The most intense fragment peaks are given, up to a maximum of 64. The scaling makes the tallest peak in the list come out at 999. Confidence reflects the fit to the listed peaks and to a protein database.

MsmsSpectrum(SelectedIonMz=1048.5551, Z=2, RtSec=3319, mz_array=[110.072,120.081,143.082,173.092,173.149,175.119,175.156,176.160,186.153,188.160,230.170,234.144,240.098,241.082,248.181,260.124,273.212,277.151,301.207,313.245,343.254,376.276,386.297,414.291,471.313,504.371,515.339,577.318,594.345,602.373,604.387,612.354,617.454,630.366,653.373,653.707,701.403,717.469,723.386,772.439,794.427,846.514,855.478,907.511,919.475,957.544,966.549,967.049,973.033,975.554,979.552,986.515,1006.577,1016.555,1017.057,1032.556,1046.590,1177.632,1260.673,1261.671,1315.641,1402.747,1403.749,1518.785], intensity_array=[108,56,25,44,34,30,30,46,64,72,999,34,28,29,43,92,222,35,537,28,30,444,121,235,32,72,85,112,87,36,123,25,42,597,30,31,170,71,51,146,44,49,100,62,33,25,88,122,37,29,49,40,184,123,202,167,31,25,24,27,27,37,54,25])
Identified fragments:
230.170 → intact tag
630.366 → b4
301.207 → b1
376.276 → y1
414.291 → b2
273.212 → a1
1017.057 → parent-CH4SO(2+)+i
701.403 → b5
772.439 → b6
1016.555 → parent-CH4SO(2+)
604.387 → y2
386.297 → a2
855.478 → b7-CH4SO
515.339 → b3
717.469 → y3
1403.749 → y10-CH4SO+i
846.514 → y4
986.515 → b8-CH4SO
1402.747 → y10-CH4SO
602.373 → a4
919.475 → b7
1046.590 → y6
975.554 → y5
1315.641 → b11-CH4SO
1261.671 → y8-CH4SO+i
1177.632 → y7
957.544 → y5-H2O
612.354 → b4-H2O
143.082 → internal AA
1260.673 → y8-CH4SO
What it could be:
* (tmt)-AITDAAM(ox)MAEELK(succ)K(tmt) | 90%
Theoretical neutral mass: 2095.0947 Da
Cleavages seen: 13 of 13
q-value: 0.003
Neutral mass: 2095.096 Da
Residues whose order the peaks leave open: none

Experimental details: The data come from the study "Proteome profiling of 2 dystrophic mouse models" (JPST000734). Sample origin: Mus musculus. The sample: strain: C57BL/6 background; material: tibialis anterior muscle; health: mixed: healthy and Duchenne muscular dystrophy models; time: 80 weeks of age; multiplexed genotypes: wild type, mdx, mdx52 (3 mice each); fraction: IEF fraction 21. Enzymatic digestion was performed using trypsin. The spectra come from Q Exactive, and fragmentation was by HCD.